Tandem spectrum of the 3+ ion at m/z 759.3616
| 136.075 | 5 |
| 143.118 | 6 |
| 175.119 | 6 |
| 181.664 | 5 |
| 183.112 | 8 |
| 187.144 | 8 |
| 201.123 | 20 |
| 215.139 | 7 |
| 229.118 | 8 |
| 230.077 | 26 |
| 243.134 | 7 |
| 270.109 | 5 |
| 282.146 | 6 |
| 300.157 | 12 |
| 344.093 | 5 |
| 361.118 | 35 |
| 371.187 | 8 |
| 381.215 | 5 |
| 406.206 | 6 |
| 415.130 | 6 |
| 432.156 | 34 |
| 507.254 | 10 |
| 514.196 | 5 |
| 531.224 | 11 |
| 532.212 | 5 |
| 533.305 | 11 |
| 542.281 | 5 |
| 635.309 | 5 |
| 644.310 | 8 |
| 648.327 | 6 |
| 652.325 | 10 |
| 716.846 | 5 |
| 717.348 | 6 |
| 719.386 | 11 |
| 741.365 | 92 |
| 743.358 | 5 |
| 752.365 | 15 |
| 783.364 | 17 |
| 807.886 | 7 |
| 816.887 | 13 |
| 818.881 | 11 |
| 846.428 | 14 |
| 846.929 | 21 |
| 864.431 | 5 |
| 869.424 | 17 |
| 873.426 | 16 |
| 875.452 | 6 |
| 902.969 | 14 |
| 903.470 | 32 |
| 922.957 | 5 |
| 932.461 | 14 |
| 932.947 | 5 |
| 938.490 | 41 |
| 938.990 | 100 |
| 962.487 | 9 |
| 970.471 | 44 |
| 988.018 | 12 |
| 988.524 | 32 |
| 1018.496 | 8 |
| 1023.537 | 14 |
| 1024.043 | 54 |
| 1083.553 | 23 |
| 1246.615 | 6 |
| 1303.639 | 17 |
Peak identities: 741.365: y7 | 970.471: y9 | 361.118: b3 | 432.156: b4 | 230.077: b2 | 1083.553: y10 | 869.424: y8 | 1303.639: y12 | 873.426: y16^2+ | 752.365: y14^2+ | 816.887: y15^2+ | 531.224: b5 | 652.325: y12^2+ | 507.254: y5 | 187.144: int IT-28 | 644.310: b6 | 371.187: y7^2+ | 215.139: int IT | 243.134: int LE | 807.886: y15-18^2+ | 406.206: y4 | 717.348: y13^2+ isotope | 415.130: b4-17 | 175.119: y1 | 1246.615: y11 | 922.957: y17^2+ | 542.281: y10^2+ | 344.093: b3-17 | 514.196: b5-17 | 136.075: Y immonium | 716.846: y13^2+ | 743.358: y14-18^2+ | 864.431: y16-18^2+
Suggested sequence: NDMAVLEAEGYITQPHTSSGR, probability 99%
Modified residues: none
Molecular formula: C95H150N28O35S
Calculated monoisotopic mass: 2275.0539 Da
Precursor error: +4.0 ppm
Explained intensity: 48%
Backbone bonds with an ion: 16 of 20
Source protein: Heat-inducible transcription repressor HrcA (hrcA, P9WMK3)
Protein positions: 46-66
Organism: Mycobacterium tuberculosis
Observed mass: 2275.063 Da
Order taken from the database: N1-D2, P15-H16, S18-G20

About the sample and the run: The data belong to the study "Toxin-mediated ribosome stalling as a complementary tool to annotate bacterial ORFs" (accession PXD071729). The biological source of the sample is Mycobacterium tuberculosis H37Rv. Digestion enzyme: trypsin. The mass spectrometer was Orbitrap Eclipse.